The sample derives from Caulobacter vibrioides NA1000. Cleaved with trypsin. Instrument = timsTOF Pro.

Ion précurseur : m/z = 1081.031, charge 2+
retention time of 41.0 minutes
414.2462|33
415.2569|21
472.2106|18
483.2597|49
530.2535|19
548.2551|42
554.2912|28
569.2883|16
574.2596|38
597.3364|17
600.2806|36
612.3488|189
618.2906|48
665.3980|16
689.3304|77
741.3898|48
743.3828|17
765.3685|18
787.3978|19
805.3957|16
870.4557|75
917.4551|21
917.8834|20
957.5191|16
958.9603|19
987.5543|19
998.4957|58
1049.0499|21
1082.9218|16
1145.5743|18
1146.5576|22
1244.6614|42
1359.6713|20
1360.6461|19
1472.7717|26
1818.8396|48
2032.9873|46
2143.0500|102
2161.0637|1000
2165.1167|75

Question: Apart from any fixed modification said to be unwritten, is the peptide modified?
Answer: Yes, it bears oxidation on M6.

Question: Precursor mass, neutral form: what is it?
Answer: In daltons, 2160.047, from (m/z − 1.00728) × 2.

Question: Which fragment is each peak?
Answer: 414.2462 -> y4, 612.3488 -> y6, 741.3898 -> y7, 998.4957 -> y9, 1145.5743 -> y10, 1359.6713 -> y12, 1818.8396 -> y17, 2032.9873 -> y19, 618.2906 -> b7, 689.3304 -> b8, 917.4551 -> b10, 483.2597 -> b6-CH4SO, 554.2912 -> b7-CH4SO, 600.2806 -> b7-H2O, 2161.0637 -> precursor

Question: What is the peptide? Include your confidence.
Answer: AGTLGM[Oxidation]AALDVFEQEPTPAAR
Probability correct: 99%